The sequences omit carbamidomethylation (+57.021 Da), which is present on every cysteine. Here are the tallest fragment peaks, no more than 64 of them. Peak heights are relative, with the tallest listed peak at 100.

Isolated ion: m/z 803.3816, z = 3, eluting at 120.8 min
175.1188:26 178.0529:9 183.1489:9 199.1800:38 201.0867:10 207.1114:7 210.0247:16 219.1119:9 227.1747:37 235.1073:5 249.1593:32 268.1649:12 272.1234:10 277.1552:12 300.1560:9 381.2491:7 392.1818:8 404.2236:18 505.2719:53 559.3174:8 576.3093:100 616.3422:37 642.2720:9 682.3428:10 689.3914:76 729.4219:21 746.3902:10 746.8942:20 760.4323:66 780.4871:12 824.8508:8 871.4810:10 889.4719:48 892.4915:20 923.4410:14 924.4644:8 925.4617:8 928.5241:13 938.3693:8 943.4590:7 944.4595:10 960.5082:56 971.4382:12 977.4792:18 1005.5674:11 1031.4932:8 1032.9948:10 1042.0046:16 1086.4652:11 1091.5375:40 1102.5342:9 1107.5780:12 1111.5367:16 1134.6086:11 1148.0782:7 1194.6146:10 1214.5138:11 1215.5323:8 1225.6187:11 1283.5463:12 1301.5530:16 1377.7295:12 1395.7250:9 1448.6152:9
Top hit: YLDAGHWQDQSFAEALATSAAR (0.99)
Mods: none | Precursor error: +1.5 ppm | Bonds covered: 14 of 21 | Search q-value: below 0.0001 | Protein match: Pyochelin synthase PchD (pchD, Q9HWG3) | Location: 25-46 | Organism: Pseudomonas aeruginosa
Fragment ions: y1+ +R 175.1188, y4+ +SAA 404.2236, y5+ +T 505.2719, y6+ +A 576.3093, y7+ +L 689.3914, y8+ +A 760.4323, y9+ +E 889.4719, y10+ +A 960.5082, y11+ +F 1107.5780, y12+ +S 1194.6146, b2+ +YL 277.1552, b3+ +D 392.1818, b8+ 971.4382, b9+ +D 1086.4652, b10+ +Q 1214.5138, b11+ +S 1301.5530, b12+ +F 1448.6152, b14++ +AE 824.8508, b11-H2O+ 1283.5463, b11-H2O++ 642.2720, a2+ 249.1593, internal-AE 201.0867, internal-SF-CO 207.1114, internal-FA 219.1119, internal-SF 235.1073, internal-AEA 272.1234, internal-LDA 300.1560

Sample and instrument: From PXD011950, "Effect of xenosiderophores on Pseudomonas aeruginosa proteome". Sampled organism(s): Pseudomonas aeruginosa PAO1. Recorded for this sample: strain: PAO1; material: cell lysate; medium: iron-starvation medium. Proteins were subjected to digestion with trypsin. The measurements were made on Q Exactive.